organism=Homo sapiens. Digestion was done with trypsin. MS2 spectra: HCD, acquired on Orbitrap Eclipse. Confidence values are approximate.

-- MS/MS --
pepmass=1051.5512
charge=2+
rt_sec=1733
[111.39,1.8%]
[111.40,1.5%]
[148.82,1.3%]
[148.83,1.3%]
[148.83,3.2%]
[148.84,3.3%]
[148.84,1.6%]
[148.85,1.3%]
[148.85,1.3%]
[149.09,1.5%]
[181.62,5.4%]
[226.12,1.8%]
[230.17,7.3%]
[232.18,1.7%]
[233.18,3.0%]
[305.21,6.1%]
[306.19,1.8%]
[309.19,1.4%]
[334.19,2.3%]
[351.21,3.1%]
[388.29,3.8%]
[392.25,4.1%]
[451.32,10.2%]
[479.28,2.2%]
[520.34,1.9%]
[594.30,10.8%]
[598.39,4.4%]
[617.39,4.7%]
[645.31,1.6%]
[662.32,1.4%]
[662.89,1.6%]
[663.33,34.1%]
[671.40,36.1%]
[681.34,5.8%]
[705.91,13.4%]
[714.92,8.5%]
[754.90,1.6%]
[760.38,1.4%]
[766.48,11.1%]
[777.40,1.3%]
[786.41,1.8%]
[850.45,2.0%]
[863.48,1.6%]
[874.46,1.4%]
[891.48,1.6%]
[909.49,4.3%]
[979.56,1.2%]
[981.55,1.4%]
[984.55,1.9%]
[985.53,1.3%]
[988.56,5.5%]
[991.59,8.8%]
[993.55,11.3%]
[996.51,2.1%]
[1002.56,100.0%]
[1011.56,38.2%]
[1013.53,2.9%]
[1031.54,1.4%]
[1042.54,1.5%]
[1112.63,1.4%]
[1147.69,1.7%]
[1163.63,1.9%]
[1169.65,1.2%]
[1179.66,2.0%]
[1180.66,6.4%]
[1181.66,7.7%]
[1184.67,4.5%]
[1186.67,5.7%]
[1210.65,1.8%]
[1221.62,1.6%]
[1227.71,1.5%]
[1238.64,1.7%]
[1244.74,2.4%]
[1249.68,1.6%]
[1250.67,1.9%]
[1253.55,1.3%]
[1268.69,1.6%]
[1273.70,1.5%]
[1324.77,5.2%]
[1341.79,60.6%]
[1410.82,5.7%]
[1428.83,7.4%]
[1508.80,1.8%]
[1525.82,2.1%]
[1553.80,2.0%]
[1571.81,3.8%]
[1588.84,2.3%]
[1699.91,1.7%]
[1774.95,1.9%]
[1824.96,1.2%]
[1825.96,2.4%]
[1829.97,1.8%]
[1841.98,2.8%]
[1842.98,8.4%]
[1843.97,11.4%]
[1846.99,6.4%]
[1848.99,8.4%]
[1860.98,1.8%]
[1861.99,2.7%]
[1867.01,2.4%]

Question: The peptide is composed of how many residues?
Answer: 13 residues.

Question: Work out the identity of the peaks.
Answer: [(226.12, "int. PQ"), (305.21, "intact tag"), (351.21, "int. PPR"), (392.25, "b(1)"), (451.32, "y(1)"), (479.28, "b(2)"), (594.30, "b(3)"), (598.39, "y(2)"), (662.89, "y(9)-NH3^2"), (663.33, "b(4)-H3PO4"), (671.40, "y(9)^2"), (705.91, "y(10)-H3PO4^2"), (754.90, "y(10)^2"), (760.38, "b(5)-H3PO4"), (766.48, "y(4)"), (777.40, "b(12)-H3PO4^2"), (991.59, "y(6)"), (1002.56, "precursor-H3PO4^2"), (1013.53, "b(7)-H3PO4"), (1042.54, "precursor-H2O^2"), (1147.69, "y(7)"), (1227.71, "y(8)-NH3"), (1238.64, "b(9)-H3PO4"), (1244.74, "y(8)"), (1324.77, "y(9)-NH3"), (1341.79, "y(9)"), (1410.82, "y(10)-H3PO4"), (1508.80, "y(10)"), (1553.80, "b(12)-H3PO4")]

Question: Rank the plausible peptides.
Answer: [TMTpro]-SSDS[Phospho]PPRPQPAFK[TMTpro], confident

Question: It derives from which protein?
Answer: Reticulon-4 (RTN4, Q9NQC3), residues 12 to 24.

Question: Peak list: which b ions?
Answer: b1, b2 and b3.